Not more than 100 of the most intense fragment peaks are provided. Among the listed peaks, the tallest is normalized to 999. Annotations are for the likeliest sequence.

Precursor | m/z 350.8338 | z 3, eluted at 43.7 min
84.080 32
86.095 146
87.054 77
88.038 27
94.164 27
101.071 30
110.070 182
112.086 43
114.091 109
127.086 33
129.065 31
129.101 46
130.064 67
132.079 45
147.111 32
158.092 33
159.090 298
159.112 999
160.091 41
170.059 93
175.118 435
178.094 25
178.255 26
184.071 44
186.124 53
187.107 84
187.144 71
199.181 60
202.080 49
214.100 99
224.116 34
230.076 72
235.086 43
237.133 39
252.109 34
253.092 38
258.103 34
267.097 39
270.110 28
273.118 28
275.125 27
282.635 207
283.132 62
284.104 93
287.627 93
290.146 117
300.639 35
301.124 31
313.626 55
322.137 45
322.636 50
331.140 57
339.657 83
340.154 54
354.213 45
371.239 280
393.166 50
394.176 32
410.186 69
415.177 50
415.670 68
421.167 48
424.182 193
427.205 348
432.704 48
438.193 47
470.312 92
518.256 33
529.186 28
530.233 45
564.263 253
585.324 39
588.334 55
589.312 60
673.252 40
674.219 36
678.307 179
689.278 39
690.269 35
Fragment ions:
175.118 y1
290.146 y2
427.205 y3
564.263 y4
282.635 y4^2
678.307 y5
339.657 y5^2
187.107 b2
158.092 y1-17
273.118 y2-17
331.140 y5-17^2
424.182 y6-17^2
159.112 a2
224.116 NH-28 internal
252.109 NH internal
253.092 HD internal
275.125 HH internal
87.054 imm N
88.038 imm D
110.070 imm H
112.086 imm R-17
159.090 imm W
160.091 imm W M+1
Top candidate: SVWNHHDR
Estimated probability: 0.99
Mods: none | Elemental formula: C45H63N17O13 | Theoretical neutral mass: 1049.4791 Da | Backbone bonds with an ion: 6 of 7 | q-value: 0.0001 | Measured neutral mass: 1049.480 Da

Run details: Sample details: organism: Saccharomyces cerevisiae. The protease here was trypsin. Dissociation method: HCD.